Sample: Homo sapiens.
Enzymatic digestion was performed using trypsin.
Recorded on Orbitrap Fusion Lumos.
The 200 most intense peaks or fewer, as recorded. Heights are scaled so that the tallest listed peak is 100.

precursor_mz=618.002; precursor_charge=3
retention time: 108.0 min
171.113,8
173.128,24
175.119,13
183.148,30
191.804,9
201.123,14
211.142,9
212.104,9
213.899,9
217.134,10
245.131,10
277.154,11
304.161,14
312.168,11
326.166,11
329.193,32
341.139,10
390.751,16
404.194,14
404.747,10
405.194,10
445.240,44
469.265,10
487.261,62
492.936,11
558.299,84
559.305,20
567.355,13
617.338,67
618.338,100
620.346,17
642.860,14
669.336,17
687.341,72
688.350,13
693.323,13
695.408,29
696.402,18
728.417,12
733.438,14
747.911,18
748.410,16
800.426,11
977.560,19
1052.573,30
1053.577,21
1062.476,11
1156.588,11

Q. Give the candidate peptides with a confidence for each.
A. [Gln->pyro-Glu]-QFVPIKVEQIEAGTPGR
P(correct): 0.99

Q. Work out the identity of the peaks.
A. {"175.119": "y1", "183.148": "int PI-CO", "211.142": "int PI", "312.168": "y3-NH3", "329.193": "y3", "487.261": "y5", "558.299": "y6", "559.305": "y6 isotope", "669.336": "y7-H2O", "687.341": "y7", "688.350": "y7 isotope", "695.408": "int PIKVEQ", "696.402": "b6", "747.911": "y14++", "748.410": "y14++ isotope", "800.426": "y8", "1052.573": "b9", "1053.577": "b9 isotope", "1156.588": "y11"}